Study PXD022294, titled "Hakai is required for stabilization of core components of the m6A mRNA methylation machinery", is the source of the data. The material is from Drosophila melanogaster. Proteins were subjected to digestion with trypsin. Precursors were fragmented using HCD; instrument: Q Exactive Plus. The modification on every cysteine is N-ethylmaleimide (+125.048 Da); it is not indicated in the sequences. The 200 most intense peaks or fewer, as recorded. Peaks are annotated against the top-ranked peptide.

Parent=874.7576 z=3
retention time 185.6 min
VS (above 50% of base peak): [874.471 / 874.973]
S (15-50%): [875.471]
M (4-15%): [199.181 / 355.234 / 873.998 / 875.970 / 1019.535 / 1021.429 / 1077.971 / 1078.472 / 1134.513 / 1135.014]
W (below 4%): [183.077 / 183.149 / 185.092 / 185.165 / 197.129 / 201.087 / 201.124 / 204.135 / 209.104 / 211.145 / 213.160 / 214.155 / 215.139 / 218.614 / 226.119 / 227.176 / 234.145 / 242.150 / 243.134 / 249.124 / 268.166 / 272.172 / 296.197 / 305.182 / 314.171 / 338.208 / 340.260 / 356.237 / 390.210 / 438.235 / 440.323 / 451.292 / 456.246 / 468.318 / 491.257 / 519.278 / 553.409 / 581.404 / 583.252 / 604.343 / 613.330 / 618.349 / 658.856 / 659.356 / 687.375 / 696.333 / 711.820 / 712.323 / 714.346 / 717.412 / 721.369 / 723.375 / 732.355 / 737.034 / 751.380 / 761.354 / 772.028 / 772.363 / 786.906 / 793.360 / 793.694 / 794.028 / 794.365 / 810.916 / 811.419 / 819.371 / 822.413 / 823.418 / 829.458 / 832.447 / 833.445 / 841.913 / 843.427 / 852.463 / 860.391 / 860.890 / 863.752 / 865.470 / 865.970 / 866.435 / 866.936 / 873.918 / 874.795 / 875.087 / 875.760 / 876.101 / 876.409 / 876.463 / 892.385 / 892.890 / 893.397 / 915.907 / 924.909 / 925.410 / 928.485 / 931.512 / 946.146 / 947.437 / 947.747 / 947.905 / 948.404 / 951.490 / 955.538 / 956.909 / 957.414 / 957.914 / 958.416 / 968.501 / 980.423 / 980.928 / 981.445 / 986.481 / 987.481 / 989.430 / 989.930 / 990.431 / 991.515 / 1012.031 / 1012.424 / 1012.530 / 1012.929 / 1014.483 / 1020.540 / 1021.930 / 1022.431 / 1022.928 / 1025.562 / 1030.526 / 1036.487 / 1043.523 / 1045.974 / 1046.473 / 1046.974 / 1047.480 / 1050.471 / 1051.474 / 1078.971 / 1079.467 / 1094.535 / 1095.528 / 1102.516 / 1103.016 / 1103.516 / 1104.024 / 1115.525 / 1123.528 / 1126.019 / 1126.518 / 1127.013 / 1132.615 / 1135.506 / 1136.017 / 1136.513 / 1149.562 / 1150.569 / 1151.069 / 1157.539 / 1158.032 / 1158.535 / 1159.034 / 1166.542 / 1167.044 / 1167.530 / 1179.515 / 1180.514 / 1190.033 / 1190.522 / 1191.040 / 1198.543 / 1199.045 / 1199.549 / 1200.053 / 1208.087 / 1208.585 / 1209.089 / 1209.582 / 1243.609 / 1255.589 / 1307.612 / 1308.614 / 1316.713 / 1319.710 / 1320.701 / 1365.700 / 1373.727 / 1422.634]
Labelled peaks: 390.210 (y_3), 491.257 (y_4), 604.343 (y_5), 751.380 (y_6), 822.413 (y_7), 1050.471 (y_8), 1179.515 (y_9), 1307.612 (y_10), 1422.634 (y_11), 711.820 (y_11^2), 761.354 (y_12^2), 892.385 (y_14^2), 956.909 (y_15^2), 1021.429 (y_16^2), 1077.971 (y_17^2), 1134.513 (y_18^2), 1198.543 (y_19^2), 227.176 (b_2), 355.234 (b_3), 468.318 (b_4), 581.404 (b_5), 687.375 (y_6-CH4SO), 1243.609 (y_10-CH4SO), 860.391 (y_14-CH4SO^2), 924.909 (y_15-CH4SO^2), 947.905 (y_15-H2O^2), 948.404 (y_15-NH3^2), 989.430 (y_16-CH4SO^2), 1012.424 (y_16-H2O^2), 1045.974 (y_17-CH4SO^2), 1102.516 (y_18-CH4SO^2), 1166.542 (y_19-CH4SO^2), 1190.033 (y_19-NH3^2), 338.208 (b_3-NH3), 451.292 (b_4-NH3), 199.181 (a_2), 440.323 (a_4), 553.409 (a_5), 197.129 (internal-LT-H2O), 214.155 (internal-LQ-CO), 215.139 (internal-LT), 242.150 (internal-LQ), 243.134 (internal-LE), 356.237 (b_3 13C), 712.323 (y_11^2 13C), 823.418 (y_7 13C), 860.890 (y_14-CH4SO^2 13C), 892.890 (y_14^2 13C), 893.397 (y_14^2 13C2), 925.410 (y_15-CH4SO^2 13C), 957.414 (y_15^2 13C), 957.914 (y_15^2 13C2), 958.416 (y_15^2 13C3), 989.930 (y_16-CH4SO^2 13C), 990.431 (y_16-CH4SO^2 13C2), 1012.929 (y_16-H2O^2 13C), 1021.930 (y_16^2 13C), 1022.431 (y_16^2 13C2), 1022.928 (y_16^2 13C3), 1046.473 (y_17-CH4SO^2 13C), 1046.974 (y_17-CH4SO^2 13C2), 1047.480 (y_17-CH4SO^2 13C3), 1051.474 (y_8 13C), 1078.472 (y_17^2 13C), 1078.971 (y_17^2 13C2), 1079.467 (y_17^2 13C3), 1103.016 (y_18-CH4SO^2 13C), 1103.516 (y_18-CH4SO^2 13C2), 1104.024 (y_18-CH4SO^2 13C3), 1135.014 (y_18^2 13C), 1135.506 (y_18^2 13C2), 1136.017 (y_18^2 13C3), 1167.044 (y_19-CH4SO^2 13C), 1180.514 (y_9 13C), 1199.045 (y_19^2 13C), 1199.549 (y_19^2 13C2), 1200.053 (y_19^2 13C3), 1308.614 (y_10 13C)
Call: LLQLLEEM[Oxidation]DVDKECAM[Oxidation]LTTNR
Assignment confidence: 99%
Mods: oxidation on M8 and oxidation on M16 | Cleavages seen: 16 of 20 | Protein match: Nuclear pore complex protein Nup205 (Nup205, Q8IQV9) | Protein positions: 204-224 | Protein's organism: Drosophila melanogaster | Order not shown by the fragments: M8-D9, T19-R21